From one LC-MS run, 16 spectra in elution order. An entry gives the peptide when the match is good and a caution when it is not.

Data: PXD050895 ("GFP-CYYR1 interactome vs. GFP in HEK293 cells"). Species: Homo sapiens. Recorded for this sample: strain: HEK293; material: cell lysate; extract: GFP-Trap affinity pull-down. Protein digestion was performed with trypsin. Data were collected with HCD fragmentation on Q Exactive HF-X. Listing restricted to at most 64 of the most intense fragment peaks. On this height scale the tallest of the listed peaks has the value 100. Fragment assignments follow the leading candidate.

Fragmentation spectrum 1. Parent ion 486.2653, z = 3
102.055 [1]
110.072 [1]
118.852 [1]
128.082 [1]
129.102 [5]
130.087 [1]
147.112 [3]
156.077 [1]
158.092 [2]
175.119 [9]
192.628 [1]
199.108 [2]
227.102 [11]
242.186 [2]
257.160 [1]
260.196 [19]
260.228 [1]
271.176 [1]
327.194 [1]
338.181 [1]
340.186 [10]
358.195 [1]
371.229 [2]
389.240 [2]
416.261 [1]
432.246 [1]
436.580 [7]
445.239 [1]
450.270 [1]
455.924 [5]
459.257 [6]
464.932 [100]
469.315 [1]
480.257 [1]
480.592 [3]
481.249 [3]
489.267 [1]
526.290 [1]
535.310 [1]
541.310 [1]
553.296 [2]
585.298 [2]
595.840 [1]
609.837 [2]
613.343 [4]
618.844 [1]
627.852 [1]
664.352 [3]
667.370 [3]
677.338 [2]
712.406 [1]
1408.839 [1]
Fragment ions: 175.119 -> y1 +R | 416.261 -> y3 +QL | 677.338 -> y6 +GGM(ox) | 192.628 -> b3 2+ +RAR | 585.298 -> b11 2+ | 158.092 -> y1-NH3 | 271.176 -> y2-NH3 | 613.343 -> y6-CH4SO | 712.406 -> y7-CH4SO | 535.310 -> b5-NH3 | 664.352 -> b6-NH3 | 464.932 -> prec-CH4SO 3+ | 480.257 -> prec-H2O 3+ | 480.592 -> prec-NH3 3+ | 102.055 -> immonium E
Best hit: RARPAEVGGM(ox)QLR
Estimated confidence: 90%

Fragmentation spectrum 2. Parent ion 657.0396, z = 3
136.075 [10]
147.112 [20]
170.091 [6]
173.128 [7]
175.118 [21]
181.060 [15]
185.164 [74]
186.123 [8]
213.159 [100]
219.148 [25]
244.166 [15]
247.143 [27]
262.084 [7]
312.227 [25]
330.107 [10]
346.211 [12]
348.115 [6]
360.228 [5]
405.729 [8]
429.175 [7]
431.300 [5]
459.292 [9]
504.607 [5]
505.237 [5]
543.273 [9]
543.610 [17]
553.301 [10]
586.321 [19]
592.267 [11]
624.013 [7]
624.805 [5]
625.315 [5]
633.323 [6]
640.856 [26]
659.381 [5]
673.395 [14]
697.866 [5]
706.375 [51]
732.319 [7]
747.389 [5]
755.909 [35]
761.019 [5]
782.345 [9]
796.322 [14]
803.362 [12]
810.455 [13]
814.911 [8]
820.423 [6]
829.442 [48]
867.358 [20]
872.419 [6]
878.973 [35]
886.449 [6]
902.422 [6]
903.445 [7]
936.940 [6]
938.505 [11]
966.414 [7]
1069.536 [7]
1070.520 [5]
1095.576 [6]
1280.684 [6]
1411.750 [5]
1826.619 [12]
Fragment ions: 147.112 -> y1 +K | 673.395 -> y7 | 810.455 -> y8 +H | 405.729 -> y8 2+ | 1095.576 -> y11 +EGV | 640.856 -> y13 2+ +GK | 1411.750 -> y14 +M | 706.375 -> y14 2+ | 755.909 -> y15 2+ +V | 829.442 -> y16 2+ +F | 553.301 -> y16 3+ | 878.973 -> y17 2+ +V | 586.321 -> y17 3+ | 624.013 -> y18 3+ +L | 213.159 -> b2 +VL | 312.227 -> b3 +V | 459.292 -> b4 +F | 697.866 -> y14-NH3 2+ | 747.389 -> y15-NH3 2+ | 185.164 -> a2 | 431.300 -> a4 | 186.123 -> int GK | 219.148 -> int VF-CO | 247.143 -> int VF | 346.211 -> int VFV | 360.228 -> int LVF
Best hit: VLVFVMGKEGVHGGGLNKK
Estimated confidence: 99%

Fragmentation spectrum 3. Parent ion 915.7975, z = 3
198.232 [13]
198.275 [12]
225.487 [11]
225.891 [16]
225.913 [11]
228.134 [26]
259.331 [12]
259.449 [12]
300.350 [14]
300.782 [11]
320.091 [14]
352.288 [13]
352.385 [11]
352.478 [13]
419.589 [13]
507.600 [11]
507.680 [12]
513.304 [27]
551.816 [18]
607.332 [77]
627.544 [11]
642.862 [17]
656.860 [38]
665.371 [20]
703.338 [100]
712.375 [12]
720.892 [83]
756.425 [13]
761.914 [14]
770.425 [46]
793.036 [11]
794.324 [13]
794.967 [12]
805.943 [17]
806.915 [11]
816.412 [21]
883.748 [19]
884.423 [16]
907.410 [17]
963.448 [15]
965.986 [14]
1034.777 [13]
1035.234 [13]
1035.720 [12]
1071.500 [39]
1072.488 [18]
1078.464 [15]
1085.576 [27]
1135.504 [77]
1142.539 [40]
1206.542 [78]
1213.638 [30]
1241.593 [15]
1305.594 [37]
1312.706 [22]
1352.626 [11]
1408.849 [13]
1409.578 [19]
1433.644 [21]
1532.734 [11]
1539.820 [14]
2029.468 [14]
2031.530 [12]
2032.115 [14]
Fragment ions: 703.338 -> y6 | 816.412 -> y7 +L | 963.448 -> y8 +M(ox) | 1078.464 -> y9 +D | 1135.504 -> y10 +G | 1206.542 -> y11 +A | 1305.594 -> y12 +V | 1433.644 -> y13 +Q | 1532.734 -> y14 +V | 1085.576 -> b10 | 1213.638 -> b11 +Q | 607.332 -> b11 2+ | 1312.706 -> b12 +V | 656.860 -> b12 2+ | 720.892 -> b13 2+ +Q | 1539.820 -> b14 +V | 770.425 -> b14 2+ | 805.943 -> b15 2+ +A | 1071.500 -> y10-CH4SO | 1142.539 -> y11-CH4SO | 712.375 -> b13-NH3 2+ | 761.914 -> b14-NH3 2+ | 228.134 -> int QV | 320.091 -> int GDM(ox)
Best hit: IKEIRESTGAQVQVAGDM(ox)LPNSTER
Estimated confidence: 90%

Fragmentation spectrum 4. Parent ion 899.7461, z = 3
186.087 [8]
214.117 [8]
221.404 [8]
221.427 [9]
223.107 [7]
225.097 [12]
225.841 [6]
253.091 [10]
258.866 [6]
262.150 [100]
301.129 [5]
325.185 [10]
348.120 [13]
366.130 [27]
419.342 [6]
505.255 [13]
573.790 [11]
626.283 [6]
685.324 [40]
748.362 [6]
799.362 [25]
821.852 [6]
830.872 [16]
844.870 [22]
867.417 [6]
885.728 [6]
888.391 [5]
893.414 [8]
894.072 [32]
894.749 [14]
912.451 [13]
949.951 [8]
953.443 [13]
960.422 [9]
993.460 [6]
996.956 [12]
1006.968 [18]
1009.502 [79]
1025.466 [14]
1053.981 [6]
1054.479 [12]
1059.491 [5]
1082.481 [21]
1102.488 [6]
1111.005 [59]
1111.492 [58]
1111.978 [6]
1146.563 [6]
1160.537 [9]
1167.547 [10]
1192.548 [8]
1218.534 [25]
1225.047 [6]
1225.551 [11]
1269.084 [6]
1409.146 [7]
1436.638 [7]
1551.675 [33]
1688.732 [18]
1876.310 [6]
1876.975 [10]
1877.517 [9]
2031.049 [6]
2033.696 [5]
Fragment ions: 262.150 -> y2 +SR | 685.324 -> y6 | 799.362 -> y7 +N | 912.451 -> y8 +L | 1009.502 -> y9 +P | 505.255 -> y9 2+ | 1146.563 -> y10 +H | 573.790 -> y10 2+ | 186.087 -> b2 +AN | 960.422 -> b9 | 1059.491 -> b10 +V | 1160.537 -> b11 +T | 1436.638 -> b13 +FE | 1551.675 -> b14 +D | 1688.732 -> b15 +H | 844.870 -> b15 2+ | 949.951 -> b17 2+ +PL | 1006.968 -> b18 2+ +N | 1218.534 -> b22 2+ | 894.072 -> prec-NH3 3+ | 225.097 -> int DH-CO | 253.091 -> int DH | 325.185 -> int PLN
Best hit: ANMGVSREDVTFEDHPLNPNPDSR
Estimated confidence: 90%

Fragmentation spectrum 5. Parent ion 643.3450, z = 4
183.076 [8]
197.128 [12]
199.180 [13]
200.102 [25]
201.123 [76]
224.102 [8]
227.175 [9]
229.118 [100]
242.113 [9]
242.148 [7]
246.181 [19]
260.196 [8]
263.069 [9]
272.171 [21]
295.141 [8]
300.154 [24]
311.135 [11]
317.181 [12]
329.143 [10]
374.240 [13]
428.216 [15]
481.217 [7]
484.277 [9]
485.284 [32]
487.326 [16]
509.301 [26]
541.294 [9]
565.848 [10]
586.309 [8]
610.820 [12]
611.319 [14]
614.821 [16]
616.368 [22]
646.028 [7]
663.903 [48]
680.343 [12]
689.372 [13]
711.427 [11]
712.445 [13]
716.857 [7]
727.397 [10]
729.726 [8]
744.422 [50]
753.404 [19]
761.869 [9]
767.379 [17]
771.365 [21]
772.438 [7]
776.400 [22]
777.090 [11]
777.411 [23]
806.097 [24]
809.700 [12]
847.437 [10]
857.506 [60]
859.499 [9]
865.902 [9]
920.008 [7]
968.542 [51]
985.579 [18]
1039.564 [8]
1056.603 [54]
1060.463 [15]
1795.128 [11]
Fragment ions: 509.301 -> y9 2+ | 565.848 -> y10 2+ +L | 663.903 -> y12 2+ +PV | 920.008 -> y18 2+ | 968.542 -> y19 2+ +P | 646.028 -> y19 3+ | 729.726 -> y22 3+ +GGH | 753.404 -> y23 3+ +A | 777.090 -> y24 3+ +A | 806.097 -> y25 3+ +S | 242.113 -> b3 +GPS | 224.102 -> b3-H2O | 295.141 -> b4-H2O | 771.365 -> b10-H2O | 200.102 -> int AAG
Best hit: GPSAAGGHPGPAASEPVLPPLPGPQRR
Estimated confidence: 90%
Further peaks fit a co-eluting peptide: VEAQLQELQVK (2+, m/z 642.86): 229.118 -> b2 | 246.181 -> y2 | 300.154 -> b3 | 374.240 -> y3 | 428.216 -> b4 | 487.326 -> y4 | 541.294 -> b5 | 616.368 -> y5 | 744.422 -> y6 | 857.506 -> y7 | 1056.603 -> y9

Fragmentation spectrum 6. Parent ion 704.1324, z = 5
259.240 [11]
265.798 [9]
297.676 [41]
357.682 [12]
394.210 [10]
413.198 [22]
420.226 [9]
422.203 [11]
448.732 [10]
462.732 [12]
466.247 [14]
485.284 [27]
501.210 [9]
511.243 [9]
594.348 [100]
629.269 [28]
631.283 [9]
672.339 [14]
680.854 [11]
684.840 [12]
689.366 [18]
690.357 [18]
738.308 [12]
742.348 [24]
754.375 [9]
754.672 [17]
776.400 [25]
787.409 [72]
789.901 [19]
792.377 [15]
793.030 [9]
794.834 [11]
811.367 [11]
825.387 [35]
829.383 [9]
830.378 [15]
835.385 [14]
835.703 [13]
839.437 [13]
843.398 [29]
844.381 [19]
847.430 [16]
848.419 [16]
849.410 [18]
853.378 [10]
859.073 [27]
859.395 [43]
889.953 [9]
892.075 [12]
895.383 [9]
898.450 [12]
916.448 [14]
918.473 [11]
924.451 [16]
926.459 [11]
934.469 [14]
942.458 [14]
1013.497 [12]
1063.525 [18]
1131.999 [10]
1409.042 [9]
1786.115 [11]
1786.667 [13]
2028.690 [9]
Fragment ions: 594.348 -> y5 | 297.676 -> y5 2+ | 754.672 -> y20 3+ | 792.377 -> y21 3+ +I | 835.385 -> y22 3+ +E | 859.073 -> y23 3+ +A | 892.075 -> y24 3+ +V | 501.210 -> b4 | 629.269 -> b5 +Q | 742.348 -> b6 +L | 843.398 -> b7 +T | 422.203 -> b7 2+ | 942.458 -> b8 +V | 1013.497 -> b9 +A | 825.387 -> b7-H2O | 413.198 -> b7-H2O 2+ | 924.451 -> b8-H2O | 462.732 -> b8-H2O 2+
Best hit: AYHEQLTVAEITNACFEPANQM(ox)VKCDPRHGK
Estimated confidence: 90%

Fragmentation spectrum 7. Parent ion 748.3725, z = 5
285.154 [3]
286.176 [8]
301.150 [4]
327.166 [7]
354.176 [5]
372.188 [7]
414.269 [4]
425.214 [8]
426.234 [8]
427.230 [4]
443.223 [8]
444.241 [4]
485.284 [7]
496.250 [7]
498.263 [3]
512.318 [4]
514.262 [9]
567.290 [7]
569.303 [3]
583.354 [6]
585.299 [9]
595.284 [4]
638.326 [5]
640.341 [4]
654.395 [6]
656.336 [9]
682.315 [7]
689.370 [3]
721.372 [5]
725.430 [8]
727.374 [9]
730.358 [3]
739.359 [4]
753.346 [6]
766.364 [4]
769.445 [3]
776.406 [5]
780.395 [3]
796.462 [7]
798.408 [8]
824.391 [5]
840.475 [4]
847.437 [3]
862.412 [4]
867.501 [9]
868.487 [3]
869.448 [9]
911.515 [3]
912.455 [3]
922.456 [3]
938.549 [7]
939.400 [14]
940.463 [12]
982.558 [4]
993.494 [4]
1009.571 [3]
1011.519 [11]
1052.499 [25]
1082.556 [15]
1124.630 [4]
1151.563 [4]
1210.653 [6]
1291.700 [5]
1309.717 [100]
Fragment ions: 567.290 -> y10 2+ | 766.364 -> y21 3+ | 1151.563 -> y32 3+ | 868.487 -> b8 | 721.372 -> b13 2+ | 426.234 -> b8-NH3 2+ | 840.475 -> a8
Best hit: REMLPGALHGELHPSEGPWGAPREDMTPLNLSSR
Estimated confidence: 60%

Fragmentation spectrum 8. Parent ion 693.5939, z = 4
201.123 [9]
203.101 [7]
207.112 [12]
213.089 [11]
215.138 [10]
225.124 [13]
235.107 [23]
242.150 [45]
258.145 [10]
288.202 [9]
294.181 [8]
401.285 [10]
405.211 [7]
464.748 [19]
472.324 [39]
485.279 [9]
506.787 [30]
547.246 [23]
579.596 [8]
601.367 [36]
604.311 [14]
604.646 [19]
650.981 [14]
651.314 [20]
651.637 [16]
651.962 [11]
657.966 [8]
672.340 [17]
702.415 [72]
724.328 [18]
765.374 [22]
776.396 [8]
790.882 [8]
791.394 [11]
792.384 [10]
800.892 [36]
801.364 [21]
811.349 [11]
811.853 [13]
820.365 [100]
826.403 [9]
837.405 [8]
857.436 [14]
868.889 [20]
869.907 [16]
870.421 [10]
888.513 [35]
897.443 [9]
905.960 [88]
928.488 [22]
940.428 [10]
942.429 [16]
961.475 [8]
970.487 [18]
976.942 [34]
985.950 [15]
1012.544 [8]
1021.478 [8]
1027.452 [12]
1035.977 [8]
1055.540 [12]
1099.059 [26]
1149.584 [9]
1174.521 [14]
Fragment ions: 288.202 -> y2 +IR | 401.285 -> y3 +L | 472.324 -> y4 +A | 601.367 -> y5 +E | 702.415 -> y6 +T | 888.513 -> y8 +SV | 1149.584 -> b9 | 820.365 -> b14 2+ | 547.246 -> b14 3+ | 868.889 -> b15 2+ +P | 579.596 -> b15 3+ | 942.429 -> b16 2+ +F | 985.950 -> b17 2+ +S | 724.328 -> b19 3+ +VT | 811.349 -> b14-H2O 2+ | 811.853 -> b14-NH3 2+ | 976.942 -> b17-H2O 2+
Best hit: KGYFEDRRPSANCDPFSVTEALIR
Estimated confidence: 90%

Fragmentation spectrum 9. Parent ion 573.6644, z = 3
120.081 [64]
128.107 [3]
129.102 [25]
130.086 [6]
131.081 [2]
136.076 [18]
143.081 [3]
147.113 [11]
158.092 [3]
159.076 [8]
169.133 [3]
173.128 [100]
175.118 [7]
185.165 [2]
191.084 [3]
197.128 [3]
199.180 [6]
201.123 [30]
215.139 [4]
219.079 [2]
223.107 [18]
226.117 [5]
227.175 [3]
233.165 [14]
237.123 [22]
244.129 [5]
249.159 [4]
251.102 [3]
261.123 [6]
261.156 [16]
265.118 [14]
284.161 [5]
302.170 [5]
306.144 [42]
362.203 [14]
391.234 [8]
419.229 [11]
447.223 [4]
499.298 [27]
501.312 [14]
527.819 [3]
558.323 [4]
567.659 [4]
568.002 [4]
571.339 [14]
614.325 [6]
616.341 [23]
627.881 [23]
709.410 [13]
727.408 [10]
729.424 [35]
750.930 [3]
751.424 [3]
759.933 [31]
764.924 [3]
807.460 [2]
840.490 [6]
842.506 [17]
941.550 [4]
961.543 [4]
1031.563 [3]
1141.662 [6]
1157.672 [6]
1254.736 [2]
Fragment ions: 147.113 -> y1 +K | 261.156 -> y2 +N | 131.081 -> y2 2+ | 362.203 -> y3 +T | 558.323 -> y5 +PV | 941.550 -> y8 +LRN | 527.819 -> y9 2+ +I | 1141.662 -> y10 +S | 571.339 -> y10 2+ | 627.881 -> y11 2+ +L | 709.410 -> y12 2+ +Y | 759.933 -> y13 2+ +T | 201.123 -> b2 +SL | 302.170 -> b3 +T | 129.102 -> y1-H2O | 130.086 -> y1-NH3 | 244.129 -> y2-NH3 | 750.930 -> y13-H2O 2+ | 751.424 -> y13-NH3 2+ | 284.161 -> b3-H2O | 447.223 -> b4-H2O | 173.128 -> a2 | 567.659 -> prec-H2O 3+ | 169.133 -> int PV-CO | 197.128 -> int PV | 199.180 -> int IL-CO | 215.139 -> int LT | 227.175 -> int IL | 237.123 -> int TY-CO | 265.118 -> int TY | 136.076 -> immonium Y
Best hit: SLTYLSILRNPVTNK
Estimated confidence: 99%

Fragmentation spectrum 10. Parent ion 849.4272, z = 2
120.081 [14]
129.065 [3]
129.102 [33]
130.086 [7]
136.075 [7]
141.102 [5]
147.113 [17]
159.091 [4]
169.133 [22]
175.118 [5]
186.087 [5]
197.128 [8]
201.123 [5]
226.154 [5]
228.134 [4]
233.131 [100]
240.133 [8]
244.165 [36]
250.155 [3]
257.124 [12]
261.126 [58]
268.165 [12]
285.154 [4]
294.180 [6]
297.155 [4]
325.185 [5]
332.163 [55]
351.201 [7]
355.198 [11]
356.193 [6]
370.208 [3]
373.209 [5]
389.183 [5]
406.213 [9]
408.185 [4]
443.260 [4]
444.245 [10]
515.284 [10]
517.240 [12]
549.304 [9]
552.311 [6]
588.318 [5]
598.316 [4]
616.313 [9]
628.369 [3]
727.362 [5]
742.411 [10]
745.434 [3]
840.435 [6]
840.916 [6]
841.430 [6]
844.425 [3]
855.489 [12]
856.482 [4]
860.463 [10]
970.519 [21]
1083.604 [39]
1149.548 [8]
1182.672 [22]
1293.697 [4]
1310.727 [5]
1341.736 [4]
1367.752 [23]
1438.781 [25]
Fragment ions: 147.113 -> y1 +K | 294.180 -> y2 +F | 351.201 -> y3 +G | 549.304 -> y5 +PT | 745.434 -> b6 | 860.463 -> b7 +D | 1149.548 -> b9 +WC | 129.102 -> y1-H2O | 130.086 -> y1-NH3 | 840.916 -> prec-NH3 2+ | 120.081 -> immonium F | 159.091 -> immonium W
Best hit: RTIQFVDWCPTGFK
Estimated confidence: 90%
Further peaks fit a co-eluting peptide: M(ox)IAGQVLDINLAAEPK (2+, m/z 849.96): 244.165 -> y2 | 261.126 -> b2 | 332.163 -> b3 | 373.209 -> y3 | 389.183 -> b4 | 444.245 -> y4 | 515.284 -> y5 | 517.240 -> b5 | 616.313 -> b6 | 628.369 -> y6 | 742.411 -> y7 | 844.425 -> b8 | 855.489 -> y8 | 970.519 -> y9 | 1083.604 -> y10 | 1182.672 -> y11 | 1310.727 -> y12 | 1367.752 -> y13 | 1438.781 -> y14

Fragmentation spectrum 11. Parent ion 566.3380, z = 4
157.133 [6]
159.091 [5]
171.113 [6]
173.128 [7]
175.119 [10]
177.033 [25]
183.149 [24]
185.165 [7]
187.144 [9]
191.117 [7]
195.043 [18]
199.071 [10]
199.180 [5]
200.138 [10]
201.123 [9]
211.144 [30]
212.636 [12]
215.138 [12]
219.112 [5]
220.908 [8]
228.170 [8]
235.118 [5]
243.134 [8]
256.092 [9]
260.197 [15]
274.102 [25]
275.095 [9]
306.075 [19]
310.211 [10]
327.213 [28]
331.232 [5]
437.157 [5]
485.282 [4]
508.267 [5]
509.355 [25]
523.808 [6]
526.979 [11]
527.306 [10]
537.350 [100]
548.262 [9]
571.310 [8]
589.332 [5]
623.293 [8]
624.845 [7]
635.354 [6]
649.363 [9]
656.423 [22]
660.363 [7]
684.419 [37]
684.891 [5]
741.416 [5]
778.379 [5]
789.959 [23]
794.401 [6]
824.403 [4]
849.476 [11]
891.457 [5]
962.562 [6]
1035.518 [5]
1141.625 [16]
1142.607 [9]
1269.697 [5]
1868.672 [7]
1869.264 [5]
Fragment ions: 260.197 -> y2 +KL | 331.232 -> y3 +A | 1141.625 -> y10 | 571.310 -> y10 2+ | 1269.697 -> y11 +K | 635.354 -> y11 2+ | 684.891 -> y12 2+ +V | 789.959 -> y14 2+ +PL | 526.979 -> y14 3+ | 327.213 -> b3 +RGL | 212.636 -> b4 2+ +P | 537.350 -> b5 +L | 684.419 -> b6 +F | 509.355 -> a5 | 656.423 -> a6 | 310.211 -> int PLV
Best hit: RGLPLFPLVKPHINFMAAKL
Estimated confidence: 90%

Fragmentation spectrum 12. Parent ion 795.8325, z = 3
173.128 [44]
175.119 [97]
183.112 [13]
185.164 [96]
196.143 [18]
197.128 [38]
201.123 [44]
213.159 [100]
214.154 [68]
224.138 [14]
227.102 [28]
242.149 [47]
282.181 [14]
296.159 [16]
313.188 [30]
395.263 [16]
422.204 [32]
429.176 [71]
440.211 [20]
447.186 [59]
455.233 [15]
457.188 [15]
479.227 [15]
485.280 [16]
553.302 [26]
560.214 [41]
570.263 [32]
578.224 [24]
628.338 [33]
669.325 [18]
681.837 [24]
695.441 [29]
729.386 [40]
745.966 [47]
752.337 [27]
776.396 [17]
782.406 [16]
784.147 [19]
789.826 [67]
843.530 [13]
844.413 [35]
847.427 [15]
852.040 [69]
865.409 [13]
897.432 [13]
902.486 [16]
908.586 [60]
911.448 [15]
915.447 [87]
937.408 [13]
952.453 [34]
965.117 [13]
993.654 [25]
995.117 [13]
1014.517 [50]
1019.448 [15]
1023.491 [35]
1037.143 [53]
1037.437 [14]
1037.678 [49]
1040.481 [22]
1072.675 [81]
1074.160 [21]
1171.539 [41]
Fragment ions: 175.119 -> y1 +R | 695.441 -> y12 2+ | 745.966 -> y13 2+ +T | 852.040 -> y15 2+ +LV | 908.586 -> y16 2+ +L | 965.117 -> y17 2+ +L | 1037.143 -> y19 2+ +SG | 1072.675 -> y20 2+ +A | 242.149 -> b2 +QL | 313.188 -> b3 +A | 843.530 -> y15-NH3 2+ | 224.138 -> b2-H2O | 296.159 -> b3-NH3 | 440.211 -> b5-NH3 | 553.302 -> b6-NH3 | 214.154 -> a2 | 789.826 -> prec-H2O 3+
Best hit: QLASGLLLVTGPLVLNRVPLRR
Estimated confidence: 90%

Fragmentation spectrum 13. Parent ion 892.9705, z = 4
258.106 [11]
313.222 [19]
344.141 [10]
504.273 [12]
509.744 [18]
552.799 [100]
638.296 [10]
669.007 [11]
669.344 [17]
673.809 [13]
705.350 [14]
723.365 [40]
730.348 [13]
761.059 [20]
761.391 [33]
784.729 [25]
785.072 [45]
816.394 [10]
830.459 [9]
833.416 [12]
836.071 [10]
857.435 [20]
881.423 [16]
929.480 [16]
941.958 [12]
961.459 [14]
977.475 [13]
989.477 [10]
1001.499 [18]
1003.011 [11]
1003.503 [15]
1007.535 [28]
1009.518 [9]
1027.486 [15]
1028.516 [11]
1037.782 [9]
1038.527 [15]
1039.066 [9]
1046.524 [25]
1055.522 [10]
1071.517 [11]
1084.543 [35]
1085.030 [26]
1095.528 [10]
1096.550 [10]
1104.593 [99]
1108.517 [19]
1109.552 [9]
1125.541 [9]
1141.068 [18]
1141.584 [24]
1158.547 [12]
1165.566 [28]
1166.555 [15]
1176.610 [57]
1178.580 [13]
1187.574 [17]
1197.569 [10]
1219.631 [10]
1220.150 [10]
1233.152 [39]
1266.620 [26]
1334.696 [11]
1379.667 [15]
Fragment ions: 1007.535 -> y9 | 504.273 -> y9 2+ | 1104.593 -> y10 +P | 552.799 -> y10 2+ | 881.423 -> b8 | 509.744 -> b9 2+ +H | 929.480 -> b17 2+ | 1003.011 -> b18 2+ +F | 669.007 -> b18 3+ | 1084.543 -> b19 2+ +Y | 723.365 -> b19 3+ | 1141.068 -> b20 2+ +L | 761.059 -> b20 3+ | 1176.610 -> b21 2+ +A | 784.729 -> b21 3+ | 1233.152 -> b22 2+ +L | 1141.584 -> b31 3+ | 1039.066 -> y18-H2O 2+ | 669.344 -> b18 3+ isotope | 761.391 -> b20 3+ isotope
Best hit: LNSHMNALHLGSQANRLFYLALPPTVYEAVTK
Estimated confidence: 90%

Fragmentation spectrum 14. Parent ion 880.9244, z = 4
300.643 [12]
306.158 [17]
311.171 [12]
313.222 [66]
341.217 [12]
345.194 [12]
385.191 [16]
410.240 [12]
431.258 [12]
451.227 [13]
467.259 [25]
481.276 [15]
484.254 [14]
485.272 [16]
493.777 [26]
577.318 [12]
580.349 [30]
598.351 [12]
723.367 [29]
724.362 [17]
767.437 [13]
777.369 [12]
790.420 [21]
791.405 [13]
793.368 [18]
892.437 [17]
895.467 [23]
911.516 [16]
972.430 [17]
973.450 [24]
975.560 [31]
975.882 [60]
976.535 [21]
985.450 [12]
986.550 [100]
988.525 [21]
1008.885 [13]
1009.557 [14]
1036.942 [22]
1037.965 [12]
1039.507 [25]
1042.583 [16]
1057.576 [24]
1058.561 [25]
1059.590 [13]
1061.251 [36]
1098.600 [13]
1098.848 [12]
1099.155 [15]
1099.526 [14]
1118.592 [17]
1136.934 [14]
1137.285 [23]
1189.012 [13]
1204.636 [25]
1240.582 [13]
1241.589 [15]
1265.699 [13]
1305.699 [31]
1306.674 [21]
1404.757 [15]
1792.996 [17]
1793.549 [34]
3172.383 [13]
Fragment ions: 431.258 -> y4 | 723.367 -> y6 +YE | 972.430 -> y17 2+ | 1036.942 -> y18 2+ +E | 1098.848 -> y29 3+
Best hit: LLEVDLKNGYGFVEFEDSRDADDAVYELNGK
Estimated confidence: 60%
Further peaks fit a co-eluting peptide: IGGIGTVPVGRVETGVLKPGMVVTFAPVNVTTEVK (4+, m/z 881.24): 341.217 -> b4 | 577.318 -> y5 | 598.351 -> b7 | 986.550 -> y9 | 1305.699 -> y12

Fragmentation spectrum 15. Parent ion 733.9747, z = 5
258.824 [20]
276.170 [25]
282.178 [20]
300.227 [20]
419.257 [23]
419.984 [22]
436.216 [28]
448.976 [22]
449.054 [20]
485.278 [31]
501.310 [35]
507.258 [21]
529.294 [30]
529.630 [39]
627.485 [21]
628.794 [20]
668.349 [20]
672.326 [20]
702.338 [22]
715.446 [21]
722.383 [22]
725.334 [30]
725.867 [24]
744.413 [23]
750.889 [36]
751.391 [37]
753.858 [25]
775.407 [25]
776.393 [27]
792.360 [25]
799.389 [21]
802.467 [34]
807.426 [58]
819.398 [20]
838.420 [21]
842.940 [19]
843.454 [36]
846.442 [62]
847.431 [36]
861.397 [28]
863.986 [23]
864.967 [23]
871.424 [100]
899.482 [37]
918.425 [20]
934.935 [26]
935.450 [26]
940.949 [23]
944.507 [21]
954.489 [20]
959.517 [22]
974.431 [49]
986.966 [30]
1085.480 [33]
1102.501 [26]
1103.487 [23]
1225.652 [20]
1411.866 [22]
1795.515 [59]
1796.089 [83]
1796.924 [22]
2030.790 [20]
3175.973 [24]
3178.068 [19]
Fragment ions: 871.424 -> y7 | 436.216 -> y7 2+ | 974.431 -> y8 +C | 1102.501 -> y9 +Q | 672.326 -> y11 2+ +LQ | 753.858 -> y12 2+ +Y | 861.397 -> y14 2+ +SQ | 934.935 -> y15 2+ +F | 276.170 -> b2 +FK | 819.398 -> b7 | 750.889 -> b13 2+ | 807.426 -> b14 2+ +L | 863.986 -> b15 2+ +I | 899.482 -> b16 2+ +A | 1085.480 -> y9-NH3 | 751.391 -> b13 2+ isotope
Best hit: FKDLGEEHFKGLVLIAFSQYLQQCPFDEHVK
Estimated confidence: 90%

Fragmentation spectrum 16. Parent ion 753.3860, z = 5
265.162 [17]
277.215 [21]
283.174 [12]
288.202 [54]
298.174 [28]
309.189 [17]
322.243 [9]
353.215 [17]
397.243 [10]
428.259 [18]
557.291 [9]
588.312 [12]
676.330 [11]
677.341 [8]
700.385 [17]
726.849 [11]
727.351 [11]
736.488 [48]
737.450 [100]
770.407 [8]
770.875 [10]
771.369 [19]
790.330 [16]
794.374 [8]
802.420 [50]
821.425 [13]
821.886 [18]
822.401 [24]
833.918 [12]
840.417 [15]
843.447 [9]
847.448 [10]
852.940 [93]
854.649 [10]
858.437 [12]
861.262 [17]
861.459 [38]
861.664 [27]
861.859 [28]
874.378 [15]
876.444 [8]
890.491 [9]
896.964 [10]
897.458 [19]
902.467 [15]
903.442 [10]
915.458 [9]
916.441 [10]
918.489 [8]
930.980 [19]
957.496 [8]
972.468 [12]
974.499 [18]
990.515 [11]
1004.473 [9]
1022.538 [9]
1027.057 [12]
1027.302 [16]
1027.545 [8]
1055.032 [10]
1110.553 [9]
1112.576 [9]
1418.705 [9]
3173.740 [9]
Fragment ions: 288.202 -> y2 +LR | 588.312 -> y5 +NAD | 700.385 -> y12 2+ | 802.420 -> y14 2+ +TC | 852.940 -> y15 2+ +T | 902.467 -> y16 2+ +V | 930.980 -> y17 2+ +G | 974.499 -> y18 2+ +S | 727.351 -> y20 3+ +TM | 677.341 -> b6 | 1112.576 -> y10-H2O | 557.291 -> y10-NH3 2+ | 298.174 -> b3-H2O | 833.918 -> b16-H2O 2+
Best hit: LTTPTYGDLNHLVSATMSGVTTCLRFPGQLNADLR
Estimated confidence: 90%